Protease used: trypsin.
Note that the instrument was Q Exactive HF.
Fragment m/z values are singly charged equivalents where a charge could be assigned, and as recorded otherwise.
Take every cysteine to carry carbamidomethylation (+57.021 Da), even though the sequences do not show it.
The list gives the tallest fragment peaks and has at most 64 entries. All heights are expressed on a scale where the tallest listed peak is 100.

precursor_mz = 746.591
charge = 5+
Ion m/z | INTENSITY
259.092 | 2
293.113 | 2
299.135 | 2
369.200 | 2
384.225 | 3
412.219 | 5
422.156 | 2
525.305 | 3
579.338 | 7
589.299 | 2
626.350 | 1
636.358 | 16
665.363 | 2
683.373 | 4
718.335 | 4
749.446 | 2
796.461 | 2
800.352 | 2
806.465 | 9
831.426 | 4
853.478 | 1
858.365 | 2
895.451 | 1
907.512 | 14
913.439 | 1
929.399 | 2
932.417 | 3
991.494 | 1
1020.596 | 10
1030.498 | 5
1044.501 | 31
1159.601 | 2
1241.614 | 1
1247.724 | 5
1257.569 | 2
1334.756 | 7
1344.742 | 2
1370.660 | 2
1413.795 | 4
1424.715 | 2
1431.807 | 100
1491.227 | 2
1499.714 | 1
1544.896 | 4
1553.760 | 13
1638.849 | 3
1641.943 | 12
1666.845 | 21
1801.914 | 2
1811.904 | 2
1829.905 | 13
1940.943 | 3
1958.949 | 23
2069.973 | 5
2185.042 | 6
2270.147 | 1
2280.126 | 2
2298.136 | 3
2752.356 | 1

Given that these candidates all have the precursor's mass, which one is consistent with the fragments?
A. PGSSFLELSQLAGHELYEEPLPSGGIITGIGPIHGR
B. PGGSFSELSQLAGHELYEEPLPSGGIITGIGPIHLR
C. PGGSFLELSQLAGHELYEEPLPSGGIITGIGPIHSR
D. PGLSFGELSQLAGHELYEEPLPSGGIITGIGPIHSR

A, namely PGSSFLELSQLAGHELYEEPLPSGGIITGIGPIHGR. Matched b and y fragment ions: 25 for A, 1 for B, 1 for C and 0 for D.

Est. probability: 99%
Labelled peaks: int(EE) (259.09), int(YE) (293.11), int(PSGG) (299.14), y3 (369.20), int(PSGGI) (412.22), int(YEE) (422.16), int(PSGGII) (525.31), y5 (579.34), b6 (589.30), y6 (636.36), b7 (718.34), y7 (749.45), y8 (806.47), b8 (831.43), y9 (907.51), y10 (1020.60), b19 2+ (1044.50), b11 (1159.60), b23 2+ (1241.61), y13 (1247.72), y14 (1334.76), y15-H2O (1413.80), b14 (1424.72), y15 (1431.81), y16 (1544.90), b15 (1553.76), a16 (1638.85), y17 (1641.94), b16 (1666.85), a17 (1801.91), b17-H2O (1811.90), b17 (1829.91), b18-H2O (1940.94), b18 (1958.95), b19-H2O (2069.97), b20 (2185.04), a21 (2270.15), b21-H2O (2280.13), b21 (2298.14)